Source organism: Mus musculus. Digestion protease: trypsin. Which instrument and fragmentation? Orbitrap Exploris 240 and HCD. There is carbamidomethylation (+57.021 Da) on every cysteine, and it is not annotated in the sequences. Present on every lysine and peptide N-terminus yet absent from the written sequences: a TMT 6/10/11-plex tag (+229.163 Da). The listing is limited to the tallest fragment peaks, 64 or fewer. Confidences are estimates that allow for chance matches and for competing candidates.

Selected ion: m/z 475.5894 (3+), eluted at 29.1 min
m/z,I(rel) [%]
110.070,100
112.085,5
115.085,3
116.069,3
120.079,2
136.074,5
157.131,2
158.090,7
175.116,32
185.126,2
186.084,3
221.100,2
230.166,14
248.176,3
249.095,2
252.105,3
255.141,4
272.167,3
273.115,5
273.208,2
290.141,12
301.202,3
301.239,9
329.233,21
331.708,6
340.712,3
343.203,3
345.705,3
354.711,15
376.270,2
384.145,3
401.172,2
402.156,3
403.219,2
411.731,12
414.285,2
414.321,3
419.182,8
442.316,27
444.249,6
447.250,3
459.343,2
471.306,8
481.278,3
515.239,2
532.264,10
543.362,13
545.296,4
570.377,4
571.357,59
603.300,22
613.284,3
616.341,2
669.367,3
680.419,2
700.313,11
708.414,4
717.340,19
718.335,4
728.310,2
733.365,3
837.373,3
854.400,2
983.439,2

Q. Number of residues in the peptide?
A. Residues: 10.

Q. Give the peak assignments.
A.
m/z 110.070: imm. H
m/z 112.085: imm. R-NH3
m/z 157.131: internal-AL-CO
m/z 158.090: y1-NH3
m/z 175.116: y1
m/z 185.126: internal-AL
m/z 186.084: internal-NA
m/z 230.166: whole tag
m/z 252.105: internal-HN
m/z 273.115: y2-NH3
m/z 290.141: y2
m/z 301.239: a1
m/z 329.233: b1
m/z 345.705: b4-H2O^2
m/z 354.711: b4^2
m/z 401.172: y3-H2O
m/z 402.156: y3-NH3
m/z 403.219: b5-NH3^2
m/z 411.731: b5^2
m/z 414.321: a2
m/z 419.182: y3
m/z 442.316: b2
m/z 447.250: b6^2
m/z 515.239: y4-NH3
m/z 532.264: y4
m/z 543.362: a3
m/z 571.357: b3
m/z 603.300: y5
m/z 680.419: a4
m/z 700.313: y6-NH3
m/z 708.414: b4
m/z 717.340: y6
m/z 837.373: y7-NH3
m/z 854.400: y7
m/z 983.439: y8

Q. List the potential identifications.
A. VIQ(deam)HNALEDR (99%)

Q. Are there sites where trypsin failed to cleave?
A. Count: 0.

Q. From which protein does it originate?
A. Dynamin-like GTPase OPA1, mitochondrial (Opa1, P58281), residues 724 to 733 (other genes whose proteins hold it: 1).